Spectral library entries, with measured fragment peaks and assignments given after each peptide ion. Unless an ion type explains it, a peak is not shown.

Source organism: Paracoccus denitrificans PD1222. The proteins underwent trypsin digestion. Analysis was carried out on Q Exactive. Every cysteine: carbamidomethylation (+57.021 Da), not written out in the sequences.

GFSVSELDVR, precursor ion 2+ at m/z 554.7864
84.045 3 immonium E-H2O
86.097 21 immonium L/I
102.056 4 immonium E
112.087 1 immonium R-NH3
120.081 59 immonium F
158.093 3 y1-NH3
159.113 37 internal SV-CO
169.098 1 internal SV-H2O
175.119 21 y1
177.102 100 a2
187.108 14 internal SV
205.097 44 b2
217.082 4 internal SE
235.108 3 internal FS
257.161 3 y2-NH3
274.119 39 b3-H2O
274.187 89 y2
292.129 27 b3
373.187 7 b4-H2O
389.215 8 y3
443.736 4 y8-H2O++
445.191 1 internal SELD
502.298 15 y4
545.779 1 precursor-H2O++
631.343 13 y5
700.358 1 y6-H2O
718.373 91 y6
817.444 20 y7
886.457 3 y8-H2O
904.475 41 y8
Confidence in the match: confident

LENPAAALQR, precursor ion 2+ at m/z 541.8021
84.045 7 immonium E-H2O
86.097 100 immonium L/I
87.056 9 immonium N
101.071 3 immonium Q
102.056 8 immonium E
112.088 5 immonium R-NH3
141.102 2 internal PA-CO
157.134 2 internal AL-CO
158.092 7 y1-NH3
169.098 7 internal PA
175.120 20 y1
185.129 2 internal AL
212.103 8 internal NP
215.139 30 a2
226.082 2 internal EN-H2O
240.135 1 internal PAA
243.134 35 b2
244.094 5 internal EN
283.141 2 internal NPA
303.177 5 y2
311.173 2 internal PAAA
357.177 7 b3
363.717 17 y7++
416.262 6 y3
420.738 2 y8++
487.301 10 y4
558.337 20 y5
629.376 11 y6
726.426 46 y7
840.471 20 y8
969.512 2 y9
Confidence in the match: confident

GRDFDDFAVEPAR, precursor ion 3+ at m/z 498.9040
120.081 100 immonium F
158.093 14 y1-NH3
175.119 77 y1
298.140 5 internal EPA
326.181 8 y3-NH3
329.159 5 b3
343.210 63 y3
454.242 8 y4-H2O
472.252 46 y4
571.321 63 y5
591.253 17 b5
642.356 29 y6
706.281 63 b6
853.346 24 b7
924.378 21 b8
Confidence in the match: confident

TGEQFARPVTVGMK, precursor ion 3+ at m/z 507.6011
112.088 3 immonium R-NH3
120.081 16 immonium F
129.102 64 y1-H2O
130.087 45 y1-NH3
131.082 55 a2
141.066 18 b2-H2O
147.113 82 y1
159.077 100 b2
161.074 6 internal GM-CO
169.134 5 internal PV-CO
187.072 22 internal GE
189.070 3 internal GM
197.129 5 internal PV
240.098 16 internal EQ-H2O
258.107 8 internal EQ
258.146 6 internal TVG
260.124 4 a3
270.109 15 b3-H2O
278.153 26 y2
288.119 18 b3
298.177 3 internal PVT
315.130 8 internal GEQ
335.175 46 y3
366.211 4 y7++
375.215 5 internal FAR
398.164 3 b4-H2O
434.244 17 y4
444.264 9 y8++
479.780 27 y9++
503.274 4 internal QFAR
535.293 15 y5
553.314 58 y10++
608.341 7 y11-H2O++
608.830 25 y11-NH3++
617.342 56 y11++
672.857 11 y12-H2O++
681.864 38 y12++
701.369 7 y13-H2O++
701.864 12 y13-NH3++
710.375 84 y13++
731.413 24 y7
887.522 3 y8
941.525 3 y9-NH3
958.550 7 y9
986.506 6 b9
1105.623 8 y10
1243.650 4 b12
Confidence in the match: confident